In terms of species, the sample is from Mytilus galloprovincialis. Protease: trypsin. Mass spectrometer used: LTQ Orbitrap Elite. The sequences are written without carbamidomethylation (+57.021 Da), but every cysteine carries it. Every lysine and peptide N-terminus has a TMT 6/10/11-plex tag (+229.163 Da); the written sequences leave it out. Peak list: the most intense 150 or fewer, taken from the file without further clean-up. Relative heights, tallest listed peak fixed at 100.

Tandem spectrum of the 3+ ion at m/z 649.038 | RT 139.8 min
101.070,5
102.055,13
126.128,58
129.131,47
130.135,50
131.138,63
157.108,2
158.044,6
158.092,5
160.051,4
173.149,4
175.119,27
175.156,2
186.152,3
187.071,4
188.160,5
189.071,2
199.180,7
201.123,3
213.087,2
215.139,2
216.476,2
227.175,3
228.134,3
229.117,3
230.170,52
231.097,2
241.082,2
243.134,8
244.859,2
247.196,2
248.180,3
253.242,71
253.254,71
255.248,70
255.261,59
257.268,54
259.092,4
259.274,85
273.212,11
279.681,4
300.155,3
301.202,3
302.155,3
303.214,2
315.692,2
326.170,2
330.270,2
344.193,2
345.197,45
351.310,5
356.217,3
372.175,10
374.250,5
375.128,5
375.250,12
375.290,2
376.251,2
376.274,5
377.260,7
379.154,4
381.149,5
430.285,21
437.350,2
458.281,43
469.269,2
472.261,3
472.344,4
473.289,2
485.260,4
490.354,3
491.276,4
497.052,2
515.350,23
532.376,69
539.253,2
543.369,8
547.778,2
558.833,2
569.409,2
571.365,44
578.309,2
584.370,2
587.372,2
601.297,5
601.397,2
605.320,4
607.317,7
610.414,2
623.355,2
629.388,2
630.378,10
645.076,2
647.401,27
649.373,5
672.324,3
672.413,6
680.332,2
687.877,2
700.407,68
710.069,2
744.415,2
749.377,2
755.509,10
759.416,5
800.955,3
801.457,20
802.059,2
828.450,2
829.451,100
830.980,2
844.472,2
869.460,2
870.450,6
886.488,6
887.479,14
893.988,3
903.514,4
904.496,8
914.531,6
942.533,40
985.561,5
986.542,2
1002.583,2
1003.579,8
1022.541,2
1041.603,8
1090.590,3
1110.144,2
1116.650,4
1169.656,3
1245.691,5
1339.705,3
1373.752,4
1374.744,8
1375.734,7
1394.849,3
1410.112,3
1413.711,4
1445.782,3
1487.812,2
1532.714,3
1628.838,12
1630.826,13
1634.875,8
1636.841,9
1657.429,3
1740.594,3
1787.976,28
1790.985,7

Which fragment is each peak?
101.070 = imm Q, 102.055 = imm E, 126.128 = reporter, 129.131 = reporter, 130.135 = reporter, 131.138 = reporter, 157.108 = y1-H2O, 158.092 = y1-NH3, 175.119 = y1, 199.180 = int. LI-CO, 215.139 = int. IE-CO, 227.175 = int. LI, 228.134 = int. VQ, 230.170 = intact tag, 231.097 = int. EE-CO, 241.082 = int. EE-H2O, 243.134 = int. IE, 259.092 = int. EE, 315.692 = y3-NH3++, 345.197 = b1, 356.217 = int. LIE, 372.175 = int. IEE, 430.285 = a2, 458.281 = b2, 473.289 = int. N[Deamidated]K, 485.260 = int. LIEE, 515.350 = y2-NH3, 532.376 = y2, 543.369 = a3, 558.833 = y7++, 571.365 = b3, 623.355 = y8++, 629.388 = y3-H2O, 630.378 = y3-NH3, 647.401 = y3, 672.413 = a4, 687.877 = y9++, 700.407 = b4, 744.415 = y10++, 759.416 = y4-NH3, 800.955 = y11++, 801.457 = a5, 829.451 = b5, 886.488 = y5-H2O, 887.479 = y5-NH3, 904.496 = y5, 942.533 = b6, 985.561 = y6-H2O, 986.542 = y6-NH3, 1003.579 = y6, 1041.603 = b7, 1116.650 = y7, 1169.656 = b8, 1245.691 = y8, 1374.744 = y9, 1413.711 = b10, 1487.812 = y10

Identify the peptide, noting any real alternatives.
DLIEELVQEN[Deamidated]KR
Match confidence: 0.99

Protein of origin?
Vitellogenin (MGAL_10B083961, A0A8B6F3S5), residues 1345 to 1356.

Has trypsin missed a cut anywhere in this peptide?
The enzyme failed to cut after K11, giving a count of 1.

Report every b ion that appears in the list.
b1, b2, b3, b4, b5, b6, b7, b8 and b10.

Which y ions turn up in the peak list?
y1, y2, y3, y5, y6, y7, y8, y9, y10 and y11.